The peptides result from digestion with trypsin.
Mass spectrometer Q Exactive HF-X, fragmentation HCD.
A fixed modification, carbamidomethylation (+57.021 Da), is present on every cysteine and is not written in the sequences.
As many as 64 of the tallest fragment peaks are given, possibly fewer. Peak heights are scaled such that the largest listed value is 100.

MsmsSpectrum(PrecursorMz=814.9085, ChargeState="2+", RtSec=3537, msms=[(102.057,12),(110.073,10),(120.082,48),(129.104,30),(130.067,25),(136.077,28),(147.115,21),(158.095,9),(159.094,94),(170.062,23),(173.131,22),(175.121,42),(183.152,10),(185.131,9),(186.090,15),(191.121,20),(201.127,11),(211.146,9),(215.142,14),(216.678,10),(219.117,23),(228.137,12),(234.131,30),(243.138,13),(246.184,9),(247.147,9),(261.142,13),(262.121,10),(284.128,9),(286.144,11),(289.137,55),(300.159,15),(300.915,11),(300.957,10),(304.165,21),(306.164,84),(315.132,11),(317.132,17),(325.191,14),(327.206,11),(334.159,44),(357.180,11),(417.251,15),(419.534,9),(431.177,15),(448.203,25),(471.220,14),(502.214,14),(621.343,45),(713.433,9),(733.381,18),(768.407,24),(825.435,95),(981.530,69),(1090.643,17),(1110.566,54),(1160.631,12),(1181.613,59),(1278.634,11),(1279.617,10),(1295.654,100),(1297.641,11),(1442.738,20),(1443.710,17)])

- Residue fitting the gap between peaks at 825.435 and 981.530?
  A difference of 156.095 is observed; it matches lysine (K) with formylation, residue mass 156.090.

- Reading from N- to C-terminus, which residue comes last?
  R, arginine.

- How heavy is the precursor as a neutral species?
  Neutral mass: 1627.802 Da; formula: (m/z − 1.00728) × 2.

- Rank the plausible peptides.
  1) WFNAEK(fo)GFGFIER [fairly high]

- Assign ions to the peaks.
  175.121,y1
304.165,y2
417.251,y3
621.343,y5
768.407,y6
825.435,y7
981.530,y8
1110.566,y9
1181.613,y10
1295.654,y11
334.159,b2
448.203,b3
158.095,y1-NH3
1278.634,y11-NH3
431.177,b3-NH3
502.214,b4-NH3
306.164,a2
186.090,internal-NA
215.142,internal-IE-CO
243.138,internal-IE
262.121,internal-FN
286.144,internal-EK(fo)
315.132,internal-NAE
357.180,internal-AEK(fo)
102.057,imm(E)
120.082,imm(F)
159.094,imm(W)

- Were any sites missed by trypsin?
  None present.

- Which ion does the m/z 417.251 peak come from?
  The ion y3 gives the peak at m/z 417.251; it corresponds to the last 3 residues (IER), charge 1+.

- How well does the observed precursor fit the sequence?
  The calculated m/z is 814.8964, so the error is +14.8 ppm.

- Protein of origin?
  Cold-shock protein (MX635_05070, A0AAW8RCA1, Carnobacterium divergens), residues 8 to 20 (not unique: other genes encoding it, 2).